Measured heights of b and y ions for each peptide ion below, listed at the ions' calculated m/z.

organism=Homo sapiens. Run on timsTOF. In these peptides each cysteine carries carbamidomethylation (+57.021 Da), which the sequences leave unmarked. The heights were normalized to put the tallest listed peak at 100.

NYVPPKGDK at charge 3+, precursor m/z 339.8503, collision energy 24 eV
• 319.1612 <46> = y_3
• 321.1845 <97> = y_6++
• 436.2191 <31> = b_8++
• 447.2562 <46> = y_4
• 544.3090 <57> = y_5
• 641.3617 <100> = y_6
• 756.4039 <66> = b_7

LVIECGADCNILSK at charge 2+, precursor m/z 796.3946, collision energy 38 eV
• 234.1448 <67> = y_2
• 326.2438 <69> = b_3
• 347.2289 <41> = y_3
• 455.2864 <26> = b_4
• 460.3130 <48> = y_4
• 574.3559 <47> = y_5
• 615.3171 <22> = b_5
• 672.3385 <17> = b_6
• 734.3865 <63> = y_6
• 743.3756 <24> = b_7
• 849.4135 <87> = y_7
• 920.4506 <28> = y_8
• 977.4720 <100> = y_9
• 1132.4762 <47> = b_10
• 1137.5027 <48> = y_10
• 1245.5602 <23> = b_11
• 1266.5453 <19> = y_11
• 1358.6443 <26> = b_12
• 1379.6294 <27> = y_12
• 1478.6978 <13> = y_13

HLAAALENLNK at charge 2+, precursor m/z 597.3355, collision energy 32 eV
• 251.1503 <31> = b_2
• 261.1557 <24> = y_2
• 322.1874 <38> = b_3
• 374.2398 <18> = y_3
• 393.2245 <91> = b_4
• 464.2616 <48> = b_5
• 488.2827 <14> = y_4
• 577.3456 <28> = b_6
• 617.3253 <63> = y_5
• 706.3882 <36> = b_7
• 730.4094 <56> = y_6
• 801.4465 <45> = y_7
• 820.4312 <35> = b_8
• 872.4836 <50> = y_8
• 933.5153 <33> = b_9
• 943.5207 <100> = y_9
• 1047.5582 <33> = b_10
• 1056.6047 <37> = y_10

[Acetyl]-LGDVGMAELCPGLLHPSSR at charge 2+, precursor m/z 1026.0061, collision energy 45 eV
• 328.1503 <66> = b_3
• 446.2358 <73> = y_4
• 484.2402 <60> = b_5
• 583.2947 <44> = y_5
• 615.2807 <97> = b_6
• 686.3178 <73> = b_7
• 815.3604 <97> = b_8
• 928.4445 <41> = b_9
• 963.5370 <86> = y_9
• 1088.4751 <36> = b_10
• 1123.5677 <100> = y_10
• 1365.6943 <35> = y_12

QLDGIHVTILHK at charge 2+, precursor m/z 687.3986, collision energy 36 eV
• 414.1983 <64> = b_4
• 510.3398 <67> = y_4
• 527.2824 <45> = b_5
• 664.3413 <80> = b_6
• 710.4559 <47> = y_6
• 763.4097 <92> = b_7
• 847.5148 <61> = y_7
• 977.5414 <58> = b_9
• 1017.6204 <49> = y_9
• 1090.6255 <64> = b_10
• 1132.6473 <100> = y_10
• 1245.7313 <36> = y_11

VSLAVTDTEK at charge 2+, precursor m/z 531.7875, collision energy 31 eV
• 300.1918 <27> = b_3
• 371.2289 <7> = b_4
• 377.2031 <3> = y_3
• 692.3461 <80> = y_6
• 763.3832 <100> = y_7
• 876.4673 <54> = y_8
• 916.4622 <9> = b_9